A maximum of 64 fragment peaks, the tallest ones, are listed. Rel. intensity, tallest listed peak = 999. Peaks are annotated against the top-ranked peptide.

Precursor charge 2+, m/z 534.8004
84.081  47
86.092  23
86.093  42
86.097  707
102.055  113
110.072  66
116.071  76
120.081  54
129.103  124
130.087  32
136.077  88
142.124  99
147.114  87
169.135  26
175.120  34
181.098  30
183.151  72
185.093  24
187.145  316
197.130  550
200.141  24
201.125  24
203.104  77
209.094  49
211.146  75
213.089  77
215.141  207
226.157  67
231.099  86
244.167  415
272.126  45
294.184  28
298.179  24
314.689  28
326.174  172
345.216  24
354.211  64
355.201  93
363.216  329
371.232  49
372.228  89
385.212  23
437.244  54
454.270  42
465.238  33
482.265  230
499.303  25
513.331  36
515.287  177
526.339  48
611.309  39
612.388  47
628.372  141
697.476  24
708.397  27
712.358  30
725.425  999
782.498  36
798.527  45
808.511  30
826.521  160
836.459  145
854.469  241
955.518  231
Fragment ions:
- 84.081: Imm-K-17
- 86.097: Imm-L/I
- 102.055: Imm-E
- 129.103: y1-18
- 130.087: y1-17
- 147.114: y1
- 183.151: int(PL-28)
- 187.145: a2
- 197.130: b2-18
- 203.104: int(TE-28)
- 211.146: int(PL)
- 213.089: int(TE-18)
- 215.141: b2
- 226.157: y2-18
- 231.099: int(TE)
- 244.167: y2
- 272.126: int(E[+14.0157]Q)
- 314.689: y5^2
- 326.174: b3-18
- 354.211: y6-18^2
- 355.201: y3-17
- 363.216: y6^2
- 372.228: y3
- 385.212: int(LE[+14.0157]Q)
- 482.265: int(PLE[+14.0157]Q)
- 515.287: y4
- 628.372: y5
- 708.397: y6-17
- 725.425: y6
- 836.459: y7-18
- 854.469: y7
- 955.518: y8
Best hit: ITEPLE[+14.0157]QPK, probable
Modified residues: methylation on E6
Calculated monoisotopic mass: 1067.5863 Da
Bond coverage: 8 of 8
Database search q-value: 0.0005
Order not fixed by the main ion series: none

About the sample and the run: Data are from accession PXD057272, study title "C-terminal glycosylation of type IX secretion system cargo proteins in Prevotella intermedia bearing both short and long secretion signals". Sample source (organism): Prevotella intermedia ATCC 25611 = DSM 20706. The sample: strain: ATCC 25611; medium: brain-heart infusion and tryptic soy broth with hemin, vitamin K and cysteine; time: 24 h growth. The protease here was trypsin. Acquired on Orbitrap Fusion Lumos.